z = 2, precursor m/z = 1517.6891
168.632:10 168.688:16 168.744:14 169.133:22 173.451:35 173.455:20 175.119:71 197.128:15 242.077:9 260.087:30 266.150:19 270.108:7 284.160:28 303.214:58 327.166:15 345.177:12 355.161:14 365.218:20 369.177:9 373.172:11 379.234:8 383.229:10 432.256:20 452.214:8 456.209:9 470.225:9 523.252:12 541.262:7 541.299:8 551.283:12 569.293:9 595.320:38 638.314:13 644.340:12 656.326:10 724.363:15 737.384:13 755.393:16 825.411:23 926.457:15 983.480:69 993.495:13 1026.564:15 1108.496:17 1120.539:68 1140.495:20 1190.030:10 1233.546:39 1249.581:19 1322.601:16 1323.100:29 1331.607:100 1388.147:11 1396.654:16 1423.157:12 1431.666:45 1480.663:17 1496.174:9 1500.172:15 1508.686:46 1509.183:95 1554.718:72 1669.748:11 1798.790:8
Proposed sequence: GDSLPVSVFNGYEDGTFEHGTTEYEKR
Assignment confidence: confident, 99%
Modifications: none
Precursor error: +0.3 ppm
Intensity explained: 83%
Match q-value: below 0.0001
Protein match: Pyruvate-ferredoxin/flavodoxin oxidoreductase (por, A0AA86AQI5)
Residues: 653-679
Observed mass: 3033.364 Da
Residues whose order the peaks leave open: G1-D2, F9-Y12, G15-T16
Assigned peaks: 169.133 -> int. PV-CO; 175.119 -> y1; 197.128 -> int. PV; 242.077 -> b3-H2O; 260.087 -> b3; 266.150 -> int. PVS-H2O; 284.160 -> int. PVS; 303.214 -> y2; 345.177 -> a4; 355.161 -> b4-H2O; 373.172 -> b4; 383.229 -> int. PVSV; 432.256 -> y3; 452.214 -> b5-H2O; 470.225 -> b5; 541.299 -> a6; 551.283 -> b6-H2O; 569.293 -> b6; 595.320 -> y4; 638.314 -> b7-H2O; 644.340 -> int. PVSVFN; 656.326 -> b7; 724.363 -> y5; 737.384 -> b8-H2O; 755.393 -> b8; 825.411 -> y6; 926.457 -> y7; 983.480 -> y8; 1120.539 -> y9; 1140.495 -> y19++; 1190.030 -> y20++; 1233.546 -> y21++; 1249.581 -> y10; 1322.601 -> y23-H2O++; 1323.100 -> y23-NH3++; 1331.607 -> y23++; 1388.147 -> y24++; 1396.654 -> y11; 1423.157 -> y25-NH3++; 1431.666 -> y25++; 1480.663 -> b14; 1508.686 -> p-H2O++; 1509.183 -> p-NH3++; 1554.718 -> y13; 1669.748 -> y14; 1798.790 -> y15

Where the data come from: The study's record names Sulfurospirillum multivorans and Sulfurospirillum cavolei NBRC 109482. Conditions of this sample: material: cells; extract: crude extract, short SDS gel cleanup. The protein sample was treated with trypsin for digestion. Instrument: Orbitrap Fusion, HCD.